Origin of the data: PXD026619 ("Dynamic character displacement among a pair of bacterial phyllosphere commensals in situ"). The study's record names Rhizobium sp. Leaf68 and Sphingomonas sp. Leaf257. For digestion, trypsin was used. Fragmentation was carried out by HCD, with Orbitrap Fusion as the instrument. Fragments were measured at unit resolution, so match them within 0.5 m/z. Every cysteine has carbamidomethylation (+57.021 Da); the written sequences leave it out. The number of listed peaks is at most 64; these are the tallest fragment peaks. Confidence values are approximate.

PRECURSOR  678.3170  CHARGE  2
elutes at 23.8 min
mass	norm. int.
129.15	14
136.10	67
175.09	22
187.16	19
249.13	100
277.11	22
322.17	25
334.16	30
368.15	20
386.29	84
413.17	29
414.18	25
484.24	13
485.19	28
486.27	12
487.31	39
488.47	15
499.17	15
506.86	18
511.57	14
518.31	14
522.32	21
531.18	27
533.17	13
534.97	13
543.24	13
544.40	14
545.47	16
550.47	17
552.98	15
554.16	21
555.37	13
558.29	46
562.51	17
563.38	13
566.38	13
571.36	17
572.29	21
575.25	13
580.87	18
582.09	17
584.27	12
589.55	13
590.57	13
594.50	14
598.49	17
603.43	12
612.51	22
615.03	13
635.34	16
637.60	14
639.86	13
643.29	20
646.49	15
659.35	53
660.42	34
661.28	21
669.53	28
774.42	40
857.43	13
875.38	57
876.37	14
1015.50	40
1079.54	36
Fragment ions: 175.09 is y1 | 386.29 is y3 | 487.31 is y4 | 558.29 is y5 | 659.35 is y6 | 774.42 is y7 | 875.38 is y8 | 1079.54 is y10 | 277.11 is b2 | 334.16 is b3 | 368.15 is y3-H2O | 857.43 is y8-H2O | 249.13 is a2 | 669.53 is precursor-H2O^2 | 136.10 is imm(Y) | 488.47 is y4 iso1 | 876.37 is y8 iso1
Assignment: LYGM[+15.9949]TDTATPNR, probability 99%
PTMs: oxidation on M4; Mass error: +0.5 ppm; Backbone bonds with an ion: 9 of 11; Order not fixed by the main ion series: L1-Y2, P10-N11